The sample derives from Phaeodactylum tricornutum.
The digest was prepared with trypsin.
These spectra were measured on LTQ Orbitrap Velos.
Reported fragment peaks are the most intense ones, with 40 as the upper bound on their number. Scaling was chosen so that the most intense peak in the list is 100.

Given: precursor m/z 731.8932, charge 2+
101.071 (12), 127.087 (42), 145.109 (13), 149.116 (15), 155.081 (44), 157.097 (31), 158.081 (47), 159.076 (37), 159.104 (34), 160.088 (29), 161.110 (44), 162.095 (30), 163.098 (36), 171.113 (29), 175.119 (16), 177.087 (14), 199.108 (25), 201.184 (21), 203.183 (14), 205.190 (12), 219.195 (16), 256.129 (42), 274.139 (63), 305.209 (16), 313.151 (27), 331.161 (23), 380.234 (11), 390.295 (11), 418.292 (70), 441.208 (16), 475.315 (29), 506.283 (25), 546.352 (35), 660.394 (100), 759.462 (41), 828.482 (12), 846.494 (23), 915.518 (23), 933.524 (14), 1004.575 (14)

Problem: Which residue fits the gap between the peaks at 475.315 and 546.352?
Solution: The spacing comes out at 71.037. That corresponds to alanine (A), residue mass 71.037.

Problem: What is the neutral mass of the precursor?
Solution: Using (m/z − 1.00728) × 2, the mass is 1461.772 Da.

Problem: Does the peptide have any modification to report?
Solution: Yes, namely an iTRAQ 8-plex tag on the N-terminus.

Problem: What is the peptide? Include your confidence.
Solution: (+304.21)-LGANVSSAQGPTG
Assignment confidence: 99%
Other contenders: none

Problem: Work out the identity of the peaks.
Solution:
101.071  imm(Q)
127.087  internal GP-CO
155.081  internal GP
159.076  y2-H2O
171.113  internal PT-CO
177.087  y2
199.108  internal PT
256.129  y3-H2O
274.139  y3
305.209  cleaved tag
313.151  y4-H2O
331.161  y4
390.295  a1
418.292  b1
441.208  y5-H2O
475.315  b2
546.352  b3
660.394  b4
759.462  b5
828.482  b6-H2O
846.494  b6
915.518  b7-H2O
933.524  b7

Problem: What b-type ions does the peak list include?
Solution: b1, b2, b3, b4, b5, b6 and b7.